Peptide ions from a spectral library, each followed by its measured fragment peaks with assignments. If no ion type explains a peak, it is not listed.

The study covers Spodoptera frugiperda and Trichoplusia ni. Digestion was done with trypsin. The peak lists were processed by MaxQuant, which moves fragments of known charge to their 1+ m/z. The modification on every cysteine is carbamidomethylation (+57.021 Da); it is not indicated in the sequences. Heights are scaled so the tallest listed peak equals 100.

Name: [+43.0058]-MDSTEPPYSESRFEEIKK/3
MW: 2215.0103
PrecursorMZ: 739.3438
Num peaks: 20
129.103 6 y1-H2O
147.059 6 a1
147.113 2 y1
175.054 10 b1
275.208 4 y2
290.081 11 b2
359.102 3 b3-H2O
388.291 2 y3
460.150 3 b4-H2O
796.409 3 y13-H2O++
1036.582 2 y8
1252.653 2 y10
1415.716 2 y11
1512.769 21 y12
1592.791 7 y13-NH3
1609.823 100 y13
1720.854 6 y14-H2O
1738.867 4 y14
1839.917 5 y15
1926.947 11 y16
Match confidence: 90%

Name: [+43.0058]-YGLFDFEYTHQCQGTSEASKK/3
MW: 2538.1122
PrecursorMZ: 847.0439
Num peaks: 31
120.081 19 immonium F
129.102 17 y1-H2O
136.076 32 immonium Y
147.112 3 y1
179.082 35 a1
207.077 23 b1
216.135 6 SK internal
263.104 6 FD internal
264.098 65 b2
275.209 5 y2
349.188 5 a3
377.183 19 b3
433.280 11 y4
649.352 5 y6
731.336 11 y13++
807.422 14 y8
812.872 13 y14++
877.394 12 y15++
935.482 3 y9
1072.984 6 y18-H2O++
1073.465 11 y18-NH3++
1095.513 26 y10
1158.529 4 y20-NH3++
1205.555 10 y11-H2O
1223.566 20 y11
1360.636 14 y12
1900.854 44 y16
1997.866 27 y17-H2O
2015.877 60 y17
2162.944 100 y18
2333.054 35 y20
Match confidence: 85%

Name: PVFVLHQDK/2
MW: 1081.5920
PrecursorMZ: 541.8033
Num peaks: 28
120.081 6 immonium F
129.102 2 y1-H2O
130.086 2 y1-NH3
147.113 7 y1
169.134 77 a2
197.129 39 b2
219.149 2 VF-CO internal
223.156 2 LH-CO internal
247.143 7 VF internal
251.150 3 LH internal
262.143 2 y2
266.125 6 HQ internal
344.197 16 b3
350.221 2 VLH internal
372.188 7 y3-H2O
373.177 3 y3-NH3
379.209 2 LHQ internal
381.154 6 HQD internal
390.199 7 y3
415.269 2 a4
443.266 6 b4
494.234 3 LHQD internal
497.287 9 FVLH internal
527.257 28 y4
640.342 32 y5
739.412 18 y6
886.479 100 y7
985.541 23 y8
Match confidence: 99%

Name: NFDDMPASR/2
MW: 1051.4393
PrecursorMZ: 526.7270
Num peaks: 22
120.081 20 immonium F
175.120 4 y1
234.124 56 a2
235.130 5 a2 iso1
245.093 6 b2-NH3
262.119 11 b2
262.149 2 y2
263.102 2 FD internal
333.188 4 y3
360.119 4 b3-NH3
377.146 4 b3
378.131 6 FDD internal
413.215 7 y4-NH3
430.241 66 y4
475.146 3 b4-NH3
492.173 5 b4
561.281 51 y5
658.296 2 y6-H2O
676.308 42 y6
773.323 9 y7-H2O
791.336 100 y7
938.408 7 y8
Match confidence: 99%